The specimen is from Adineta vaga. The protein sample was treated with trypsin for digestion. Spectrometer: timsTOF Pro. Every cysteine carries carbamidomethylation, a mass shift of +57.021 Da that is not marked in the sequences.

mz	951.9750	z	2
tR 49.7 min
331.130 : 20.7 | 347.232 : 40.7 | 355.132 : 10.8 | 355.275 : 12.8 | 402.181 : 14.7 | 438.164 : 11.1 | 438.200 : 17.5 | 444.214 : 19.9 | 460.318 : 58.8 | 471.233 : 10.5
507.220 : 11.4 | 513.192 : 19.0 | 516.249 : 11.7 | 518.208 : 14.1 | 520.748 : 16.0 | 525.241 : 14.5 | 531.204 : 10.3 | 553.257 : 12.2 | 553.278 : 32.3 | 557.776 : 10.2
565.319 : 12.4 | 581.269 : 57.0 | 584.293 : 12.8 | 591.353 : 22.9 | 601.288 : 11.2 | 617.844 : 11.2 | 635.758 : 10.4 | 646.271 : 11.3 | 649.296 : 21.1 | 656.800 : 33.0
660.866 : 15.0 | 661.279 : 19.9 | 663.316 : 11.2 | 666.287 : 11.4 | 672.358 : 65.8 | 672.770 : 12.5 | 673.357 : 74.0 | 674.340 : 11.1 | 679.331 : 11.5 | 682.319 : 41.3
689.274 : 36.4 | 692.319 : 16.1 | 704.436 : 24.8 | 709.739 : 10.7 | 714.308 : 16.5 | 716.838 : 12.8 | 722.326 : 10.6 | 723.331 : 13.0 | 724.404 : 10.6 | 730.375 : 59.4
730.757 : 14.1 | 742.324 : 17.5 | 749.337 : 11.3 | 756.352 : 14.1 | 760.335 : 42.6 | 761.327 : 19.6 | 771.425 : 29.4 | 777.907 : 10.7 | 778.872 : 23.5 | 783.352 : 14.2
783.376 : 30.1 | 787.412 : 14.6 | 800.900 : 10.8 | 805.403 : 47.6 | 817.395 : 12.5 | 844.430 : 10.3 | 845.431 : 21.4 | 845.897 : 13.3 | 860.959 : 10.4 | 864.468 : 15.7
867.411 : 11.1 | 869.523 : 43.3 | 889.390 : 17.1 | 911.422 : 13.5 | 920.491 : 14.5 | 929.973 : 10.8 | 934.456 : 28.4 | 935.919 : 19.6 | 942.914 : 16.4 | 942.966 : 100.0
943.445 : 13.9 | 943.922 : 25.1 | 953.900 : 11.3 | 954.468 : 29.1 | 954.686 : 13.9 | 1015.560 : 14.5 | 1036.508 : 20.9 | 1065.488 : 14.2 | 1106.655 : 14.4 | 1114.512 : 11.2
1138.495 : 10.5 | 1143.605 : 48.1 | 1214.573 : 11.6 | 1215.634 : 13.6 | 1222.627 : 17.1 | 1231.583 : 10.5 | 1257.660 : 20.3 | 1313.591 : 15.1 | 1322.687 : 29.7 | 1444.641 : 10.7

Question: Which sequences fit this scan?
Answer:
1) TNDLHTTQQCLMLLSK 0.99

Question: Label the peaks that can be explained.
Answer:
  331.13 b_3+
  347.23 y_3+
  402.18 internal QCL
  444.21 b_4+
  460.32 y_4+
  518.21 internal TQQC
  553.28 a_5+
  581.27 b_5+
  591.35 y_5+
  656.80 b_11++
  682.32 b_6+
  704.44 y_6+
  722.33 b_12++
  730.38 y_12++
  777.91 y_13-H2O++
  778.87 b_13++
  783.35 b_7+
  844.43 y_14++
  864.47 y_7+
  911.42 b_8+
  942.97 parent-H2O++
  943.45 parent-NH3++
  1322.69 y_11+

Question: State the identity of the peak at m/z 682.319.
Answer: The annotation at m/z 682.319 is b_6+, which stands for the first 6 residues (TNDLHT), charge 1+.